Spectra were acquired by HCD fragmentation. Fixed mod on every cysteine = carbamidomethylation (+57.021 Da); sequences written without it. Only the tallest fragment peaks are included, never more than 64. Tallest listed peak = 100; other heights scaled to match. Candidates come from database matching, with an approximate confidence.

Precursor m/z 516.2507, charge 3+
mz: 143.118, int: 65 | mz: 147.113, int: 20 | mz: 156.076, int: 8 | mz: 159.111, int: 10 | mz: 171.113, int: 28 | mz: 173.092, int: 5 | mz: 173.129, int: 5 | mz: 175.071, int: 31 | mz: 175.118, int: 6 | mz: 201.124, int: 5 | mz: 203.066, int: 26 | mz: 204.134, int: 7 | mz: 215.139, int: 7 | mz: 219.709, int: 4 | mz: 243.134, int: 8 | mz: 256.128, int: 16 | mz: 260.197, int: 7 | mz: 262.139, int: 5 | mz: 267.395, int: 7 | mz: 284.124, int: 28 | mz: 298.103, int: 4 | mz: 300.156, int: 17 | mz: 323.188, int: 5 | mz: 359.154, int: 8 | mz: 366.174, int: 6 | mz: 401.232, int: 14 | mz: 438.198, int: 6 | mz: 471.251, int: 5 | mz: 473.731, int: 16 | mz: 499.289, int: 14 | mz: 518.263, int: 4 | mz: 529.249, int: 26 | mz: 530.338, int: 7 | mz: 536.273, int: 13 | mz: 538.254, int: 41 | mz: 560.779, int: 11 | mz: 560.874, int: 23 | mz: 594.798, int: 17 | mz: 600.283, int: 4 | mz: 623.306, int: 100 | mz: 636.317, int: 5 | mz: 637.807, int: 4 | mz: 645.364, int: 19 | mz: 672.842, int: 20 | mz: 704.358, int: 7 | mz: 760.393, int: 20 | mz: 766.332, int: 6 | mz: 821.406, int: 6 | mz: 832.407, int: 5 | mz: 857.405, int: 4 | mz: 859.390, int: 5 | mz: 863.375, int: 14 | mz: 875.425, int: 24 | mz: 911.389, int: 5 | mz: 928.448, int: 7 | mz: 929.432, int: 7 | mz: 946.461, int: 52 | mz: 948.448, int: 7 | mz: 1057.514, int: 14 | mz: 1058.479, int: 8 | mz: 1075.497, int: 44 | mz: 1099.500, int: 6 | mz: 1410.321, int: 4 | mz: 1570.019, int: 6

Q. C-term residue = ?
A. Lysine (K).

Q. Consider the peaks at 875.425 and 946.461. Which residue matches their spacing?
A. The distance between the peaks is 71.036, which fits the residue mass of alanine (A), 71.037.

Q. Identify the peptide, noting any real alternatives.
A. DSVGIEADDDRLNK (confidence 0.99)

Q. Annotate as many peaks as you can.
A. GI-CO internal (143.118) | y(1) (147.113) | GI internal (171.113) | a(2) (175.071) | b(2) (203.066) | IE-CO internal (215.139) | IE internal (243.134) | b(3)-H2O (284.124) | GIE internal (300.156) | y(5) 2+ (323.188) | b(4) (359.154) | y(8) 2+ (473.731) | y(9)-H2O 2+ (529.249) | y(4) (530.338) | y(9) 2+ (538.254) | y(10) 2+ (594.798) | y(11) 2+ (623.306) | y(5) (645.364) | y(12) 2+ (672.842) | y(6) (760.393) | y(7)-H2O (857.405) | y(7) (875.425) | y(8)-H2O (928.448) | y(8)-NH3 (929.432) | y(8) (946.461) | y(9)-NH3 (1058.479) | y(9) (1075.497)

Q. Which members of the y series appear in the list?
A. y1, y4, y5, y6, y7, y8, y9, y10, y11 and y12.

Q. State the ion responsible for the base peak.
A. The identity of the m/z 623.306 peak is y(11) 2+: the last 11 residues (GIEADDDRLNK), charge 2+.